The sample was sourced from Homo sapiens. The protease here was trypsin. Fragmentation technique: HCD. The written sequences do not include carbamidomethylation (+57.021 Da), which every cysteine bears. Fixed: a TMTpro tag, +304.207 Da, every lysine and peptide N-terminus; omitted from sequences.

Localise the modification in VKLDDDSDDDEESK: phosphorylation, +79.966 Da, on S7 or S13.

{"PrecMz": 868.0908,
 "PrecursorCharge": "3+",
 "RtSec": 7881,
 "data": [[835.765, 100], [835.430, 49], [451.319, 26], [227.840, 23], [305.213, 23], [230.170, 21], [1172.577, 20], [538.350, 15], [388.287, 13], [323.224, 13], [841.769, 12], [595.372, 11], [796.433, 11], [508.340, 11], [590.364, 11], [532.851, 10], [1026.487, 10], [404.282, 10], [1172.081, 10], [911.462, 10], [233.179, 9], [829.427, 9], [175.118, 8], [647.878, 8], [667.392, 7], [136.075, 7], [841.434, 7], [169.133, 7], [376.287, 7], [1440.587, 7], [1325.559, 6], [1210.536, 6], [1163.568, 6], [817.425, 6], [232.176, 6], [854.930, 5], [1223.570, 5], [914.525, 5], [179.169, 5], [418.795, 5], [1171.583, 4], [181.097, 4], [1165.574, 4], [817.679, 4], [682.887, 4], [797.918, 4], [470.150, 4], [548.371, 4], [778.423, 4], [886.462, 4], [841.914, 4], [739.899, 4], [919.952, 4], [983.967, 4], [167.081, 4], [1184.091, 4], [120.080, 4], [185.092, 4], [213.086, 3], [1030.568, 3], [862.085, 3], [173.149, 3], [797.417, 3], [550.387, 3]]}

Compatible with y2 at 538.350, y4 at 796.433 and y6 at 1026.487: S7. Not compatible: S13. Site: S7. Peptide: VKLDDDS(ph)DDDEESK.

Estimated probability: 99%
Fragment assignments:
ion	m/z
y1	451.319
y2	538.350
y3	667.392
y4	796.433
y5	911.462
y6	1026.487
b1	404.282
b2(2+)	418.795
b4(2+)	532.851
b5(2+)	590.364
b6(2+)	647.878
y4-18	778.423
y8-98	1210.536
y9-98	1325.559
y10-98	1440.587
b8-98(2+)	739.899
b9-98(2+)	797.417
b10-98(2+)	854.930
b12-98(2+)	983.967
a1	376.287
p-98(3+)	835.430
p-18(3+)	862.085
cleaved tag	305.213
b9-98(2+) 13C	797.918
p-98(3+) 13C	835.765